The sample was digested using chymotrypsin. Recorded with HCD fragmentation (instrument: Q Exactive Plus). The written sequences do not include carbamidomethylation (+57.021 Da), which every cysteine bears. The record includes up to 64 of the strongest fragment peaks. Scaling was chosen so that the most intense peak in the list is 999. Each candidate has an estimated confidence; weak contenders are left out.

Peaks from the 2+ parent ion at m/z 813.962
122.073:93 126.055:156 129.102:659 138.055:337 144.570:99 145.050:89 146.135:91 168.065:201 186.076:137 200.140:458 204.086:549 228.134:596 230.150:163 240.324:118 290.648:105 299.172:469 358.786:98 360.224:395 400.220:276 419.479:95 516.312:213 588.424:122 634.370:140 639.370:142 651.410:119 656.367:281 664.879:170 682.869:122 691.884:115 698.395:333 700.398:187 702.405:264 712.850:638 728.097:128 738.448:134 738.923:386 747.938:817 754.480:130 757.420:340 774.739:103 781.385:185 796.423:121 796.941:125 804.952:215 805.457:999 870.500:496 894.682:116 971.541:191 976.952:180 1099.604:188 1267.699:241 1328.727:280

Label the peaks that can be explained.
y3 +KVN at 360.224 | y5 +GV at 516.312 | y8 +PKE at 870.500 | y9 +T at 971.541 | y10 +Q at 1099.604 | y12 +TK at 1328.727 | y12 2+ at 664.879 | y13 2+ +A at 700.398 | b2 +NL at 228.134 | b3 +A at 299.172 | b4 +T at 400.220 | b6 +KQ at 656.367 | b7 +T at 757.420 | b12 at 1267.699 | b13 2+ +K at 698.395 | b14 2+ +V at 747.938 | y13-NH3 2+ at 691.884 | b14-H2O 2+ at 738.923 | a2 at 200.140 | parent-H2O 2+ at 804.952 | parent-NH3 2+ at 805.457 | int TK at 230.150

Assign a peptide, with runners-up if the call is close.
#1 NLATKQTPKEGVKVN | 99%

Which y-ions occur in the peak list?
y3, y5, y8, y9, y10, y12 and y13.

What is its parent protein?
Succinate--CoA ligase [GDP-forming] subunit beta, mitochondrial (SUCLG2, Q96I99), residues 124 to 138.

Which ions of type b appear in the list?
b2, b3, b4, b6, b7, b12, b13 and b14.

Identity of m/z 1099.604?
m/z 1099.604 is y10: the last 10 residues (QTPKEGVKVN), charge 1+.